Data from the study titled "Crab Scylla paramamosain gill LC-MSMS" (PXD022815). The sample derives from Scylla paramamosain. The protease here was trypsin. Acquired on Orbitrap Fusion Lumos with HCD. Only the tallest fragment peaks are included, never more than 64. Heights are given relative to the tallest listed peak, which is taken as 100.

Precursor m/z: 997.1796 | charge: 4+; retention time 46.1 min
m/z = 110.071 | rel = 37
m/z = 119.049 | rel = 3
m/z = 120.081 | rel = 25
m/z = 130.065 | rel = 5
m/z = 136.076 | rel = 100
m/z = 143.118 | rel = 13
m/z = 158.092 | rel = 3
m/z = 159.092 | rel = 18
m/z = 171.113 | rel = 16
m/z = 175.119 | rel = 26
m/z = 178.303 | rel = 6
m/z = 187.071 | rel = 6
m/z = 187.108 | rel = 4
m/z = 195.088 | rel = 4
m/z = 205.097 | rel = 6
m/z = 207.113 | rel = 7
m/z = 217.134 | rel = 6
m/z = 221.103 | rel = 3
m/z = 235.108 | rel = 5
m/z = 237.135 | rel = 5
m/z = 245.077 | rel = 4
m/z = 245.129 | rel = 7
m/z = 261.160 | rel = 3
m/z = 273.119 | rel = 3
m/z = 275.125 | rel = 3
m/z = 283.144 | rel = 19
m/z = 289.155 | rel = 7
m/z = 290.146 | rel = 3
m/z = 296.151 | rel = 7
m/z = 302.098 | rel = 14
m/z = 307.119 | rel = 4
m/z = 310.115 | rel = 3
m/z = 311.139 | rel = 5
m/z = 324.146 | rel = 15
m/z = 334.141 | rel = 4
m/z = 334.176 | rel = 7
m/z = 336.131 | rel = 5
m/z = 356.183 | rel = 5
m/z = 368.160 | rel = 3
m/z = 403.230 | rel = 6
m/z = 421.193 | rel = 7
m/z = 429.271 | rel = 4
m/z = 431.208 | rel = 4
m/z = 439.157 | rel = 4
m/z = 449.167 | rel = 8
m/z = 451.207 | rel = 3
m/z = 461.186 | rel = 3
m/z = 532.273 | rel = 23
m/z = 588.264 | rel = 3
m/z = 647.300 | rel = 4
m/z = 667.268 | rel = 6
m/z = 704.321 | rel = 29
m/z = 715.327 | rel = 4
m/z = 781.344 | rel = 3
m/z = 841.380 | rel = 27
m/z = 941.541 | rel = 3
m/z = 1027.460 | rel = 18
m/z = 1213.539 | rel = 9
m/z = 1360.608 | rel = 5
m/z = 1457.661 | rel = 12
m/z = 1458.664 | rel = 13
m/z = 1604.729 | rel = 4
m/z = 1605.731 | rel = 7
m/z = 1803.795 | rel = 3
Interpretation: VAYFGEDVGM(ox)NSHHVHWHM(ox)DFPFWWHGDEIDR
Confidence: probable, 90%
Alternative assignments: none in contention
PTMs: oxidation on M10 and oxidation on M19
Theoretical neutral mass: 3984.6950 Da
Mass error: -1.4 ppm
Share of listed intensity explained: 88%
Bond coverage: 14 of 31
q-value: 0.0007
Protein: Tyrosinase copper-binding domain-containing protein (O3P69_004987, A0AAW0UCQ1)
Neutral mass: 3984.689 Da
Residues whose order the peaks leave open: V1-A2, F4-D20
Marked peaks: 175.119 (y1), 290.146 (y2), 403.230 (y3), 532.273 (y4), 647.300 (y5), 704.321 (y6), 841.380 (y7), 421.193 (y7²⁺), 1027.460 (y8), 1213.539 (y9), 1360.608 (y10), 1457.661 (y11), 1604.729 (y12), 171.113 (b2), 334.176 (b3), 158.092 (y1-NH3), 273.119 (y2-NH3), 143.118 (a2), 187.071 (internal-GE), 195.088 (internal-HG), 205.097 (internal-FG), 207.113 (internal-AY-CO), 217.134 (internal-FP-CO), 235.108 (internal-AY), 237.135 (internal-HV), 245.077 (internal-ED), 245.129 (internal-FP), 275.125 (internal-HH), 283.144 (internal-YF-CO), 296.151 (internal-HW-CO), 302.098 (internal-GED), 310.115 (internal-HGD), 311.139 (internal-YF), 324.146 (internal-HW), 334.141 (internal-FGE), 368.160 (internal-YFG), 431.208 (internal-PFW), 439.157 (internal-HGDE), 449.167 (internal-FGED), 110.071 (immonium H), 120.081 (immonium F), 136.076 (immonium Y), 159.092 (immonium W), 1458.664 (y11 isotope), 1605.731 (y12 isotope)